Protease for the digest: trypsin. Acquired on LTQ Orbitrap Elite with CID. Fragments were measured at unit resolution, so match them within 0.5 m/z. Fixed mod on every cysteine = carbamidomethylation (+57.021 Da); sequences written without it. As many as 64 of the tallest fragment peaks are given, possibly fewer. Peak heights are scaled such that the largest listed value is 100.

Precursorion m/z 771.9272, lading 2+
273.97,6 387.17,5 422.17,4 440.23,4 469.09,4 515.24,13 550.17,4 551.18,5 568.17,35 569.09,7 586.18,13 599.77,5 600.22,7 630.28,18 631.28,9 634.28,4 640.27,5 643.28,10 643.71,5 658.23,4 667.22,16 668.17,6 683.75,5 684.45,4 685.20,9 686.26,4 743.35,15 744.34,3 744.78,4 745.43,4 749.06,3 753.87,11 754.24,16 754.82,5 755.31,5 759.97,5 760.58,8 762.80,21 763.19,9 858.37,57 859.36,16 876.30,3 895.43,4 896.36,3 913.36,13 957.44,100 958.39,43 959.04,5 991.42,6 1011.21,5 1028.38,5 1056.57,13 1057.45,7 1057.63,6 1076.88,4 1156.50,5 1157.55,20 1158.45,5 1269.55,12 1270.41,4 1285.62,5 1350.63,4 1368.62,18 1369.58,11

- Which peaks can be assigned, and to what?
  273.97,y_2 +VR
387.17,y_3 +I
515.24,y_4 +Q
630.28,y_5 +D
743.35,y_6 +L
858.37,y_7 +D
957.44,y_8 +V
1056.57,y_9 +V
1157.55,y_10 +T
1285.62,y_11 +Q
643.28,y_11^2+
586.18,b_6
685.20,b_7 +V
913.36,b_9 +DL
1028.38,b_10 +D
1156.50,b_11 +Q
1269.55,b_12 +I
1368.62,b_13 +V
469.09,b_5-18
568.17,b_6-18
667.22,b_7-18
895.43,b_9-18
1350.63,b_13-18
762.80,parent-18^2+
569.09,b_6-18 isotope
631.28,y_5 isotope
686.26,b_7 isotope
744.34,y_6 isotope
859.36,y_7 isotope
958.39,y_8 isotope
1057.45,y_9 isotope
1158.45,y_10 isotope
1270.41,b_12 isotope
1369.58,b_13 isotope

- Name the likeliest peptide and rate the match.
  * GTVQTVVDLDQIVR | 99%